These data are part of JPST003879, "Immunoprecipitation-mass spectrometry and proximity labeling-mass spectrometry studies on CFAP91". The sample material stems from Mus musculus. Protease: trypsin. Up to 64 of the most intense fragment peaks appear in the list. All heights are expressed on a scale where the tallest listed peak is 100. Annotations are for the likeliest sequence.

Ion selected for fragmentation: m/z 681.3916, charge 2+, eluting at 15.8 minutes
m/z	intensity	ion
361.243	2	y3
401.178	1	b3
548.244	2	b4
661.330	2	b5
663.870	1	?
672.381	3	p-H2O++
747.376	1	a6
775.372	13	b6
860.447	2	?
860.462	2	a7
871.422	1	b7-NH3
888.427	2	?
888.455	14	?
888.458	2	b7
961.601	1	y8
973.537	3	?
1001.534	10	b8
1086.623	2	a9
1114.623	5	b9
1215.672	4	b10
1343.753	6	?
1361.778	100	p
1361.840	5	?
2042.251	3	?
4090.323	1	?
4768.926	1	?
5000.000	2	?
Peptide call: REDFLNLLLTK (very strong)
Formula: C62H104N16O18 | Error: -2.1 ppm | Intensity explained: 79% | Bond coverage: 8 of 10 | Protein match: Cilia- and flagella-associated protein 251 (Cfap251, E9Q743) | Species: Mus musculus | Stretches of unproven order: R1-D3